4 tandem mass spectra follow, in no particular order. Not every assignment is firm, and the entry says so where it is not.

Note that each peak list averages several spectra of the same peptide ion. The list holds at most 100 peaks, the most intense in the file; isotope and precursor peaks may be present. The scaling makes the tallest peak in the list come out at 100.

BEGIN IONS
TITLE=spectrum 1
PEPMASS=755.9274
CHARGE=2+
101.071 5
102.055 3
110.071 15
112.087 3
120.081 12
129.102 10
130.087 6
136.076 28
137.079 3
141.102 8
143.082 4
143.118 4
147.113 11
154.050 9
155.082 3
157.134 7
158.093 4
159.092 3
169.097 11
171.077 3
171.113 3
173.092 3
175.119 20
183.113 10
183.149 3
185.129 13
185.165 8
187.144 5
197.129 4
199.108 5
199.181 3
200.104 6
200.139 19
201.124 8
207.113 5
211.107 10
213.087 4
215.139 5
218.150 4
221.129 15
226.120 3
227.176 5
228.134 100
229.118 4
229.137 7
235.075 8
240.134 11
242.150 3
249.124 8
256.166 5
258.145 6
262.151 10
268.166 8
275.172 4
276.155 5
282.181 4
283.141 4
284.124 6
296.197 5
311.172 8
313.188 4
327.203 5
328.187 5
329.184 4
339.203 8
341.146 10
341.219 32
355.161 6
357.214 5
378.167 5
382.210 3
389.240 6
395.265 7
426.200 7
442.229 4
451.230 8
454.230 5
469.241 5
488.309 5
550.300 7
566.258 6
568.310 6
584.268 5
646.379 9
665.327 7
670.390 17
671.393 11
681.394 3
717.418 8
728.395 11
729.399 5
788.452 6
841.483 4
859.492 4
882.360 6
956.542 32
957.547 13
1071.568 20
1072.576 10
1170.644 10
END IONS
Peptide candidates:
  INLVDPAAAGTVIEK	0.99
PTMs: none
Monoisotopic mass: 1509.8403 Da
Peak identities: 102.055 is immonium E, 129.102 is y(1)-H2O, 130.087 is y(1)-NH3, 147.113 is y(1), 200.104 is AAG internal, 200.139 is a(2), 211.107 is b(2)-NH3, 228.134 is b(2), 229.137 is b(2) iso1, 240.134 is PAA internal, 258.145 is y(2)-H2O, 276.155 is y(2), 284.124 is DPA internal, 311.172 is PAAA internal, 327.203 is NLV internal, 328.187 is LVD internal, 329.184 is AGTV internal, 341.219 is b(3), 355.161 is DPAA internal, 389.240 is y(3), 442.229 is NLVD internal, 469.241 is PAAAGT internal, 488.309 is y(4), 646.379 is y(6), 717.418 is y(7), 788.452 is y(8), 841.483 is y(9)-H2O, 859.492 is y(9), 956.542 is y(10), 957.547 is y(10) iso1, 1071.568 is y(11), 1072.576 is y(11) iso1, 1170.644 is y(12)

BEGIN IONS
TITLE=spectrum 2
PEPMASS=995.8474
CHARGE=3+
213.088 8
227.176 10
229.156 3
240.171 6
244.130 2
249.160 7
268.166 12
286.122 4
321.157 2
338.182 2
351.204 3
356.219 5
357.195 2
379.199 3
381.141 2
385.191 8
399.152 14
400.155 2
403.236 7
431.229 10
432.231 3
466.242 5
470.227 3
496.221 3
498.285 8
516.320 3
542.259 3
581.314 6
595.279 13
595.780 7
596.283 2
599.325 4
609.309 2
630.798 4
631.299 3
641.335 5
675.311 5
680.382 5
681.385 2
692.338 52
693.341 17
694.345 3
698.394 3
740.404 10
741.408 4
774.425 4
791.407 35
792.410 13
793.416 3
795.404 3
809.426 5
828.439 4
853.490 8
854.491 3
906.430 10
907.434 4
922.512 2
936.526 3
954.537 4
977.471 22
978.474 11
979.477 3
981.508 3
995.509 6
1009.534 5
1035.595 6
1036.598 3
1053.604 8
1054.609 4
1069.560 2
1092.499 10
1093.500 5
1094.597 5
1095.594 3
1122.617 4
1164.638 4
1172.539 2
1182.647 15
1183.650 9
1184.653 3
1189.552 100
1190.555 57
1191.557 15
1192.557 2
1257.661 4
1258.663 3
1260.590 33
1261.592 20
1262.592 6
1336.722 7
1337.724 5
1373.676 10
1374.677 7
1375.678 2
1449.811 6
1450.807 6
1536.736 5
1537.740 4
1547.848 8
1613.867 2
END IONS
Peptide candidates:
  ILEPGMVLTVEPGLYIAPDADVPEQYR	0.99
PTMs: none
Monoisotopic mass: 2984.5205 Da
Peak identities: 213.088 is PD internal, 227.176 is b(2), 268.166 is PGL internal, 286.122 is PGM internal, 321.157 is y(2)-NH3, 338.182 is y(2), 356.219 is b(3), 385.191 is PGMV internal, 399.152 is PDAD internal, 400.155 is PDAD internal iso1, 431.229 is PGLY internal, 432.231 is PGLY internal iso1, 466.242 is y(3), 595.279 is y(4), 596.283 is y(4) iso1, 599.325 is PGMVLT internal, 630.798 is y(11)²⁺, 631.299 is y(11)²⁺ iso1, 641.335 is b(6), 675.311 is y(5)-NH3, 692.338 is y(5), 693.341 is y(5) iso1, 694.345 is y(5) iso2, 740.404 is b(7), 741.408 is b(7) iso1, 791.407 is y(6), 792.410 is y(6) iso1, 793.416 is y(6) iso2, 853.490 is b(8), 854.491 is b(8) iso1, 906.430 is y(7), 907.434 is y(7) iso1, 936.526 is b(9)-H2O, 954.537 is b(9), 977.471 is y(8), 978.474 is y(8) iso1, 979.477 is y(8) iso2, 1035.595 is b(10)-H2O, 1036.598 is b(10)-H2O iso1, 1053.604 is b(10), 1054.609 is b(10) iso1, 1092.499 is y(9), 1093.500 is y(9) iso1, 1164.638 is b(11)-H2O, 1182.647 is b(11), 1183.650 is b(11) iso1, 1184.653 is b(11) iso2, 1189.552 is y(10), 1190.555 is y(10) iso1, 1191.557 is y(10) iso2, 1192.557 is y(10) iso3, 1260.590 is y(11), 1261.592 is y(11) iso1, 1262.592 is y(11) iso2, 1336.722 is b(13), 1337.724 is b(13) iso1, 1373.676 is y(12), 1374.677 is y(12) iso1, 1375.678 is y(12) iso2, 1449.811 is b(14), 1450.807 is b(14) iso1, 1536.736 is y(13), 1537.740 is y(13) iso1

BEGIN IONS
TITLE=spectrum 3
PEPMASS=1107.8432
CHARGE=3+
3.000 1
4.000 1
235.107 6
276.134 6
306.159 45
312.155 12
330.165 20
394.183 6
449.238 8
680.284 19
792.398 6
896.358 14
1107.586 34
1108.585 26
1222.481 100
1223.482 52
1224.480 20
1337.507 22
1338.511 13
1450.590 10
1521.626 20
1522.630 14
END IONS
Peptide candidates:
  ITDFQDYQAIIGHQAVALDPNDTDQMDMR	0.90
PTMs: none
Monoisotopic mass: 3320.5078 Da
Peak identities: 276.134 is FQ internal, 306.159 is y(2), 312.155 is b(3)-H2O, 330.165 is b(3), 394.183 is GHQA internal, 680.284 is y(5), 896.358 is y(7), 1222.481 is y(10), 1223.482 is y(10) iso1, 1224.480 is y(10) iso2, 1337.507 is y(11), 1338.511 is y(11) iso1, 1450.590 is y(12), 1521.626 is y(13), 1522.630 is y(13) iso1

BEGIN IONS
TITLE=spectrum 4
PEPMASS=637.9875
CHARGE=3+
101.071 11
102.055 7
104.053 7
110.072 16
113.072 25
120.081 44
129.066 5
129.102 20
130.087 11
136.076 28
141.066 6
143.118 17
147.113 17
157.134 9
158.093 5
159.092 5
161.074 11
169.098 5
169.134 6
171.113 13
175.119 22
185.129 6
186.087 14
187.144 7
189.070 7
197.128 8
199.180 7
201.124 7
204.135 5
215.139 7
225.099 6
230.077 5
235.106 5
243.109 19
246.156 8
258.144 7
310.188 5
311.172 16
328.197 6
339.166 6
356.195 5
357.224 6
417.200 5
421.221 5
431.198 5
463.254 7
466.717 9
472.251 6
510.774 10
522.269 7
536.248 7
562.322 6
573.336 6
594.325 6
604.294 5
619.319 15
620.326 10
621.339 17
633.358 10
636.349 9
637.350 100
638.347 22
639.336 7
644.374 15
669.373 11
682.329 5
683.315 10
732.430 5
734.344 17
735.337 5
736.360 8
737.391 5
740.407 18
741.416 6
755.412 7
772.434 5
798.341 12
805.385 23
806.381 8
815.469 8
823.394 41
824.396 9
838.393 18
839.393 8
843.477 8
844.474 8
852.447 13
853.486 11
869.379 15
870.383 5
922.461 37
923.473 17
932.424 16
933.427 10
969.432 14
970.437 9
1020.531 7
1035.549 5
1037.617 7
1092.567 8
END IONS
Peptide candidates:
  IETHLEDMVAQAN[Deamidated]AQLK	0.45
  IETHLEDMVAQ[Deamidated]ANAQLK	0.40
Peak identities under the best match: 101.071 is immonium Q, 102.055 is immonium E, 104.053 is immonium M, 110.072 is immonium H, 129.102 is y(1)-H2O, 130.087 is y(1)-NH3, 147.113 is y(1), 215.139 is a(2), 594.325 is b(5), 838.393 is b(7), 839.393 is b(7) iso1, 969.432 is b(8), 970.437 is b(8) iso1
Likely interfering peptide: FTDGGQFGLGAEVAVSTQK (3+, m/z 637.99): 463.254 is y(4), 562.322 is y(5), 633.358 is y(6), 732.430 is y(7)

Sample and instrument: Derived from Escherichia coli. Fragmented by HCD.